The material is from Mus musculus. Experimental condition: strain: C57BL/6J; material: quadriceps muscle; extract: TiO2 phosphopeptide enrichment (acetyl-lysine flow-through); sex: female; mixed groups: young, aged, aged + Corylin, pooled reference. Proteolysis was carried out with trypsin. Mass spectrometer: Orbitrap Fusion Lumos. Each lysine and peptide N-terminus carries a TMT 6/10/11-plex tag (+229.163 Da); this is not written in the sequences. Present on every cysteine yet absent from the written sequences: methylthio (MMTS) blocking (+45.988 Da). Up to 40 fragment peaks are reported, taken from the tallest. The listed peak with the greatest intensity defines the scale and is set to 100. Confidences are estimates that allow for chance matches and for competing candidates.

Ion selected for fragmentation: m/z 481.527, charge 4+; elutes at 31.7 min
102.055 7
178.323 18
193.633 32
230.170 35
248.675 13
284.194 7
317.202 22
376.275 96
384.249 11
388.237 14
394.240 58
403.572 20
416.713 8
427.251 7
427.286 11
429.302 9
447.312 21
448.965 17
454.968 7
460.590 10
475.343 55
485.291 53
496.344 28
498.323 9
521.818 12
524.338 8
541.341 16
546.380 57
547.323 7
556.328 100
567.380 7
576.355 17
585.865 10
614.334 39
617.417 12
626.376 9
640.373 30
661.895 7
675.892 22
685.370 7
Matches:
* SPAEAKS[Phospho]PAAVK (0.99)
Modifications: phosphorylation on S7
Calculated mass: 1922.0847 Da
Matched intensity: 60%
Bond coverage: 9 of 11
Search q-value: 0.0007
From protein: Neurofilament heavy polypeptide (Nefh, P19246)
Organism: Mus musculus
Observed mass: 1922.079 Da
Order not shown by the fragments: P2-A3, S7-P8
Annotation: 376.275 is y_1, 475.343 is y_2, 546.380 is y_3, 617.417 is y_4, 317.202 is b_1, 485.291 is b_3, 614.334 is b_4, 685.370 is b_5, 521.818 is b_6++, 556.328 is b_7-H3PO4++, 640.373 is b_9-H3PO4++, 675.892 is b_10-H3PO4++, 429.302 is internal-AK, 102.055 is imm. E, 230.170 is cleaved tag